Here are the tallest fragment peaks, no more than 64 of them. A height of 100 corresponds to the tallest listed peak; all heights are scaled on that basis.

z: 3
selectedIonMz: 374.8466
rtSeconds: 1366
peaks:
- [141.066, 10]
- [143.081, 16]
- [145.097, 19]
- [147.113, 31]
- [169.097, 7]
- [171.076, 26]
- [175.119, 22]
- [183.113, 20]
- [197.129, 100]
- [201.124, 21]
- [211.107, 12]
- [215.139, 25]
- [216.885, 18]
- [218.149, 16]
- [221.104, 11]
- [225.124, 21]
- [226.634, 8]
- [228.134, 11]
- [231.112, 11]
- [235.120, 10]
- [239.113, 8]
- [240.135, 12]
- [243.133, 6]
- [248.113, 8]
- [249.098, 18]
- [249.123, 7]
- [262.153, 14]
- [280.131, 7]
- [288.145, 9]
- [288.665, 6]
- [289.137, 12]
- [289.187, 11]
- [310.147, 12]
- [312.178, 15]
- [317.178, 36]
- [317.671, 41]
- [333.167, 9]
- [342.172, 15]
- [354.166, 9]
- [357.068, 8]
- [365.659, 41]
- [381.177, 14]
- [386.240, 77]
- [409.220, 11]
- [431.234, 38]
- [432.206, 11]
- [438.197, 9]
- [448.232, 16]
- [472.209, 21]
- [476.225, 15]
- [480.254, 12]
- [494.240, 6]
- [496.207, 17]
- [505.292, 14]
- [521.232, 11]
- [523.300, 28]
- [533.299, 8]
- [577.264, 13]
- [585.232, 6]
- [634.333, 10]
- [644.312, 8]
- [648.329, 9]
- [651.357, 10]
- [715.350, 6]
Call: ATHVAFDSM(+15.99)K
Confidence: 90%
Also possible: none close
Modified residues: oxidation on M9
Elemental formula: C48H75N13O16S
Error: +0.4 ppm
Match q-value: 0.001
Species: Bos taurus
Observed mass: 1121.518 Da
Residues whose order the peaks leave open: A1-H3, S8-M9
Peak labels: 145.097 (a2), 147.113 (y1), 310.147 (b3), 317.178 (y3-CH4SO), 381.177 (y3), 409.220 (b4), 432.206 (y4-CH4SO), 480.254 (b5), 496.207 (y4)

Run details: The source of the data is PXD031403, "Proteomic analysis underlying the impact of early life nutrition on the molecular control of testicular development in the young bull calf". Sample organism: Bos taurus. Sample details: material: testes parenchyma. The sample was digested using trypsin. Mass spectrometer Q Exactive, fragmentation HCD.